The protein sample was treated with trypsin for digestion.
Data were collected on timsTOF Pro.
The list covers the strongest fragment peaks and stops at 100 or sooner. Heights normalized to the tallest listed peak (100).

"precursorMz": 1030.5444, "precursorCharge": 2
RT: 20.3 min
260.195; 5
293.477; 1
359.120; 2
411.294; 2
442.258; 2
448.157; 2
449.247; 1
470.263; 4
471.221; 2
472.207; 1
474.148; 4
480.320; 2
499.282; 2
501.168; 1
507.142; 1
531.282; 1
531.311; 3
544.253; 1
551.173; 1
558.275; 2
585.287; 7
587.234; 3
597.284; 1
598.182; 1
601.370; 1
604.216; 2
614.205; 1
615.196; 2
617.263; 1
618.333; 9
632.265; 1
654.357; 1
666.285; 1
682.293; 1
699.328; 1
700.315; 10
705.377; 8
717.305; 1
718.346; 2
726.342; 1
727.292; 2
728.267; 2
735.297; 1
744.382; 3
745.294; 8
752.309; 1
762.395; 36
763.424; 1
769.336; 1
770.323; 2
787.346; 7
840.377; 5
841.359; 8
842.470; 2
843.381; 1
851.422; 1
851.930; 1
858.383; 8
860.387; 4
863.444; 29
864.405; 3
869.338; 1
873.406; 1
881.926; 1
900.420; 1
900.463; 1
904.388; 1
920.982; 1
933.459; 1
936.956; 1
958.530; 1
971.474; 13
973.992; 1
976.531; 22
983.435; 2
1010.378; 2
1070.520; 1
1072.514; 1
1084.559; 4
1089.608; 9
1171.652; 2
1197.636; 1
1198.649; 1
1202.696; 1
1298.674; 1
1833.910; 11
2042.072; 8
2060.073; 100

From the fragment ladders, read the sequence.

The precursor at m/z 1030.5444, charge 2+, has a neutral mass of 2059.074 Da.

We read the y series from the C-terminus, starting from water plus a proton (19.018):
y2 260.195: +241.177 = a gap that fits K + L/I (order open)
y? 531.311: +271.116 = a gap that fits D + R (order open)
y? 705.377: +174.066 = perhaps S + S
y? 762.395: +57.018 = G
y? 863.444: +101.049 = T
y? 976.531: +113.087 = L/I
y? 1089.608: +113.077 = L/I
y? 1202.696: +113.088 = L/I
y? 1833.910: +631.214 = residues left unassigned
From the final y ion to the full peptide (MH+): 226.17 = perhaps L/I + L/I

b fragments, read from the N-terminus, starting with one proton (1.007):
b? 470.263: +469.256 = residues left unassigned
b? 585.287: +115.024 = D
b? 700.315: +115.028 = D
b? 787.346: +87.031 = S
b? 858.383: +71.037 = A
b? 971.474: +113.091 = L/I
b? 1084.559: +113.085 = L/I
b? 1197.636: +113.077 = L/I
b? 1298.674: +101.038 = T

Joining the ladders at b 470.263 and y 1833.910: 243.08 = a gap that fits D + Q, or E + N, or G + W (order open)

These steps get as far as [226.17][243.08]DDSALLLTG[174.066][271.116][241.177], leaving the gaps open. L stands for leucine or isoleucine, which have the same mass.

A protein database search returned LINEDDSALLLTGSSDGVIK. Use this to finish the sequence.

226.17: LI, 226.168 by calculation
243.08: NE, 243.086 by calculation
174.066: SS, 174.064 by calculation
271.116: DGV, 271.117 by calculation
241.177: IK, 241.179 by calculation
Its calculated mass is 2059.068 Da, and the precursor gives 2059.074.

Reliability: 99%
Interpreted peaks:
2060.07	p
762.40	y8
863.44	y9
976.53	y10
971.47	b9
1833.91	y18
700.32	b6
1089.61	y11
705.38	y7
841.36	b8-NH3
858.38	b8
585.29	b5
787.35	b7
840.38	b8-H2O
260.20	y2
474.15	int NEDD
1084.56	b10
470.26	b4
531.31	y5
744.38	y8-H2O
411.29	int ALLL
770.32	b7-NH3
359.12	int NED
1202.70	y12
1198.65	b11 iso1
958.53	y10-H2O
1197.64	b11
1298.67	b12
769.34	b7-H2O
851.93	y17-NH3^2+
682.29	b6-H2O
851.42	y17-H2O^2+
973.99	y19^2+